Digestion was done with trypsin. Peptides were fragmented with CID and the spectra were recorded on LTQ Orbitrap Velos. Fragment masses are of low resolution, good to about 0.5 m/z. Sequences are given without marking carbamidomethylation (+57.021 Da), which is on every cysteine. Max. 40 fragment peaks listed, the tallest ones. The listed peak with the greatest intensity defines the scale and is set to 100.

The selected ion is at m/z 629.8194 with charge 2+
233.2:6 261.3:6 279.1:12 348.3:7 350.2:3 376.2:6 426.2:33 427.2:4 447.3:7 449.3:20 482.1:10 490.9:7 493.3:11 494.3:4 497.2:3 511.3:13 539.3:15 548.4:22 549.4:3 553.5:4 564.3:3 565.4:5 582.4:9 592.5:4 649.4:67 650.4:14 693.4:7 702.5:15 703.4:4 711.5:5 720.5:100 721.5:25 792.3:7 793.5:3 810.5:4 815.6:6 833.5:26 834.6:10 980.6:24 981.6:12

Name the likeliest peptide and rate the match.
YDFLATVTSGGK (99%)

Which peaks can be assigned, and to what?
261.3 y(3) | 279.1 b(2) | 348.3 y(4) | 426.2 b(3) | 427.2 b(3) iso1 | 449.3 y(5) | 482.1 y(10)-H2O 2+ | 490.9 y(10) 2+ | 511.3 a(4) | 539.3 b(4) | 548.4 y(6) | 549.4 y(6) iso1 | 582.4 a(5) | 649.4 y(7) | 650.4 y(7) iso1 | 693.4 b(6)-H2O | 702.5 y(8)-H2O | 711.5 b(6) | 720.5 y(8) | 721.5 y(8) iso1 | 810.5 b(7) | 815.6 y(9)-H2O | 833.5 y(9) | 834.6 y(9) iso1 | 980.6 y(10) | 981.6 y(10) iso1